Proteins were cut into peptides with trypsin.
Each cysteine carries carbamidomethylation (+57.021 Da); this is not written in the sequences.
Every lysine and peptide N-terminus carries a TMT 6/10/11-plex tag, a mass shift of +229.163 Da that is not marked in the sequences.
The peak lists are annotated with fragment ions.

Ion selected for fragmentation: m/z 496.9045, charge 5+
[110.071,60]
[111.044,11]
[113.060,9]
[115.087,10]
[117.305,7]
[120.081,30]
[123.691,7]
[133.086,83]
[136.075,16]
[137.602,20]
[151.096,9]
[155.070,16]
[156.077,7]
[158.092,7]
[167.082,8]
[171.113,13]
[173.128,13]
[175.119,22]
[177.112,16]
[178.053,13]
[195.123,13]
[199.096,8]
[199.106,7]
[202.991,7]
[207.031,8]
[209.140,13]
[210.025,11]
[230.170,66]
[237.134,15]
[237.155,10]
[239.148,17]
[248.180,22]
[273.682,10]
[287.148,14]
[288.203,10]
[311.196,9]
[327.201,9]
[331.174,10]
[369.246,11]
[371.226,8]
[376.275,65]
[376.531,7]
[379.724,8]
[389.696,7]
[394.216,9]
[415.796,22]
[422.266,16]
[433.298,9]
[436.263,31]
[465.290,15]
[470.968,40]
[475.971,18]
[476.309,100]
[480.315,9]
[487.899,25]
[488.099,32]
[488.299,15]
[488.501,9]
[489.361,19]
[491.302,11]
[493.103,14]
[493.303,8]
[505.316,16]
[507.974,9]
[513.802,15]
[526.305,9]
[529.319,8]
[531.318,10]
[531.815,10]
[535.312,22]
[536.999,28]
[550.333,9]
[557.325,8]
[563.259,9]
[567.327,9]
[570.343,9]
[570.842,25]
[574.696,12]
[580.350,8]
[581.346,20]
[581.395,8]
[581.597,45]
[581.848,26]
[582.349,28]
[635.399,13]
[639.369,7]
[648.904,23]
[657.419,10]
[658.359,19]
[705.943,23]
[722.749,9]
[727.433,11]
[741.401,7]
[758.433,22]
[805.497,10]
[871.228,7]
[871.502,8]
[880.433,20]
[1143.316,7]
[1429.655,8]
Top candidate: unassigned
Measured neutral mass: 2479.486 Da